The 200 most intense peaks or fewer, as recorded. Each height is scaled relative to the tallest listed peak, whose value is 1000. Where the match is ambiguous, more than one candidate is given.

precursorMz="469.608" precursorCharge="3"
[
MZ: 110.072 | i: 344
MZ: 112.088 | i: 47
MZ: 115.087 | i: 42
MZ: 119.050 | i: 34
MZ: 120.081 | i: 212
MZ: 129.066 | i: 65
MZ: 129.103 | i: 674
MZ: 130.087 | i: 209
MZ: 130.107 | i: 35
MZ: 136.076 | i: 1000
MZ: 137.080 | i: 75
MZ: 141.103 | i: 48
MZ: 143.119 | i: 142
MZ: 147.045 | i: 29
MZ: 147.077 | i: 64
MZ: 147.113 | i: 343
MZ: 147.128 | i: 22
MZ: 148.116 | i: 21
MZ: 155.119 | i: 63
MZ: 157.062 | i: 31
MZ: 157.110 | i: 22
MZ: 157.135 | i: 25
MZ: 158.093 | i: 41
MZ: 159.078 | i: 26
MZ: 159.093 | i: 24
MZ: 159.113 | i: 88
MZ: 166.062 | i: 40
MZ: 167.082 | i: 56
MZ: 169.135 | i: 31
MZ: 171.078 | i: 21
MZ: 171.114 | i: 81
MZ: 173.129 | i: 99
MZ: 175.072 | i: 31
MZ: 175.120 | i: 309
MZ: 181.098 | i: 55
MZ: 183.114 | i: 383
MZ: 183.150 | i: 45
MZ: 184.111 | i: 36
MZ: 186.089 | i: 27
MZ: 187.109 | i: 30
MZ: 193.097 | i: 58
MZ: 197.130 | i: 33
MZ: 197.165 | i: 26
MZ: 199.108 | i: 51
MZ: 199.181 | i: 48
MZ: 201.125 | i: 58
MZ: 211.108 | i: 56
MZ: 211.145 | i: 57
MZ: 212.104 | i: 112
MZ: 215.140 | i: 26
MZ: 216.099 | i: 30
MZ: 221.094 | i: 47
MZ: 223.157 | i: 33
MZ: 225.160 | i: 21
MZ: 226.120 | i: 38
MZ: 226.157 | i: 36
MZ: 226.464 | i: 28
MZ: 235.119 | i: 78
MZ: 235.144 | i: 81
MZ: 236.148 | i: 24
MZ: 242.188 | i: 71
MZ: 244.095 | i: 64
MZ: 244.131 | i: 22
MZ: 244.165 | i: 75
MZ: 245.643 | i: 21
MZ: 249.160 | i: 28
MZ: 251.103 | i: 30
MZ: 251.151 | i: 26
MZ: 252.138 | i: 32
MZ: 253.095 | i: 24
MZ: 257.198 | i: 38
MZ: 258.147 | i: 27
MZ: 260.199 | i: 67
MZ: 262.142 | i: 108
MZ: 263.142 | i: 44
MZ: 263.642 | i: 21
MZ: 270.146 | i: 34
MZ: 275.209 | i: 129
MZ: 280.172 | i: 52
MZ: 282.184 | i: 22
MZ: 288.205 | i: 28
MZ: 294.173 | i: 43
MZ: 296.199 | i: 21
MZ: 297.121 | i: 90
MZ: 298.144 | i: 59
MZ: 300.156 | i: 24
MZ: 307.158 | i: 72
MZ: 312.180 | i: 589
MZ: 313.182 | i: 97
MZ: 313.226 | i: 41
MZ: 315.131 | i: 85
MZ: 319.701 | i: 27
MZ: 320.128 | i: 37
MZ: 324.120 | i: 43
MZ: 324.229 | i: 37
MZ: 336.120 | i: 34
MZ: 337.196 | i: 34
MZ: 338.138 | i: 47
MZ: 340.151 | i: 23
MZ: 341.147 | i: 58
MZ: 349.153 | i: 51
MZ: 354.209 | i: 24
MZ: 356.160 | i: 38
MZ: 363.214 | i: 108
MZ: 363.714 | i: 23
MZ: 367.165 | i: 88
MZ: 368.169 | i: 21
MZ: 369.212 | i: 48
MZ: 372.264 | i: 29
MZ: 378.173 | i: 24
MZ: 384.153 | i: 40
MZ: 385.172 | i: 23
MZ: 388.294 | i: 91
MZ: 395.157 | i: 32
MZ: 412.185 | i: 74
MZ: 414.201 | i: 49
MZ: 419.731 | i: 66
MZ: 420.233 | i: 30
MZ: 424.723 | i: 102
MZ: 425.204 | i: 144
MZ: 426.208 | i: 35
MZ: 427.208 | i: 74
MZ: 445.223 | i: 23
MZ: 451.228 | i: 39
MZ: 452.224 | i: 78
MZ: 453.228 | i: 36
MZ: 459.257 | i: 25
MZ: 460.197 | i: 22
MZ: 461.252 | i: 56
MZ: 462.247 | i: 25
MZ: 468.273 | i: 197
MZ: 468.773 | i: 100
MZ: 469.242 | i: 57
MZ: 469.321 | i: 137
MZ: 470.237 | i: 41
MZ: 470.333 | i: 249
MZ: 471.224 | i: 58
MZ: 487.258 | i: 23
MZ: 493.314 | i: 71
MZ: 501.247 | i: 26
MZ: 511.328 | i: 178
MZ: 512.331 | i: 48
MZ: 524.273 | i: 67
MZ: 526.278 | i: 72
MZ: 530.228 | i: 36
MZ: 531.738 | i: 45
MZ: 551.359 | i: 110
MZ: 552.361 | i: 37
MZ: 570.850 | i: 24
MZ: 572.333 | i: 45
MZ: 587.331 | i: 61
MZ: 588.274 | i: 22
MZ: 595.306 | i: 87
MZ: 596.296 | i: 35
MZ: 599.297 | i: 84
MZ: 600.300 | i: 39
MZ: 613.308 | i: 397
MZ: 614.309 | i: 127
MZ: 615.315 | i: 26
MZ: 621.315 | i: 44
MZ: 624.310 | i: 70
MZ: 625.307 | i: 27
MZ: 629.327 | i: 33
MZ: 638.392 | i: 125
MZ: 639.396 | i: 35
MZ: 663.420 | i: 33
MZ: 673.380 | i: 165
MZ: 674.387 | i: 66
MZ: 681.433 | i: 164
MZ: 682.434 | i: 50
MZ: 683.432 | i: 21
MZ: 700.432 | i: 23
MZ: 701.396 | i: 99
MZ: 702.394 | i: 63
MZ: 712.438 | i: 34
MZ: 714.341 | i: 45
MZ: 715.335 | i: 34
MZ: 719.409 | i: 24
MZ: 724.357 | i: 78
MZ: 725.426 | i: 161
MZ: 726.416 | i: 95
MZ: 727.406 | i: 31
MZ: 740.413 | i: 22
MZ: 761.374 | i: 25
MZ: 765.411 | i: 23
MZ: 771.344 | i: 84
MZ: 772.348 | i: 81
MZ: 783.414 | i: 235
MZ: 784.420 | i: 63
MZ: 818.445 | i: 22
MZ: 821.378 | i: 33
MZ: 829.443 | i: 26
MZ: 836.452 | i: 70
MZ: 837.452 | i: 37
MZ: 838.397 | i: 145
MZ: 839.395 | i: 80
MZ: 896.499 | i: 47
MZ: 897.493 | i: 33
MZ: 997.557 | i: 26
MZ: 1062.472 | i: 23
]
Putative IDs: {"KLAPTIGISVDHR": "99%"}
Modifications: none
Molecular formula: C62H107N19O18
Explained intensity: 24%
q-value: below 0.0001
Fragment matches: imm H = 110.072; imm R-NH3 = 112.088; y(1)-H2O = 157.110; y(1)-NH3 = 158.093; y(1) = 175.120; b(4)-NH3^2 = 197.130; b(2)-NH3 = 225.160; b(2) = 242.188; APT-H2O internal = 252.138; GIS internal = 258.147; APT internal = 270.146; LAP internal = 282.184; b(3)-NH3 = 296.199; y(5)^2 = 307.158; y(2) = 312.180; y(2) M+1 = 313.182; b(3) = 313.226; PTIG internal = 369.212; y(3) = 427.208; b(5)-H2O = 493.314; b(5) = 511.328; b(5) M+1 = 512.331; y(4) = 526.278; y(5) = 613.308; y(5) M+1 = 614.309; y(5) M+2 = 615.315; b(7)-H2O = 663.420; b(7) = 681.433; b(7) M+1 = 682.434; b(7) M+2 = 683.432; y(7)-H2O = 765.411; y(7) = 783.414; y(7) M+1 = 784.420; y(8) = 896.499; y(9) = 997.557

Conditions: The proteins underwent trypsin digestion. For these spectra the fragmentation method was HCD.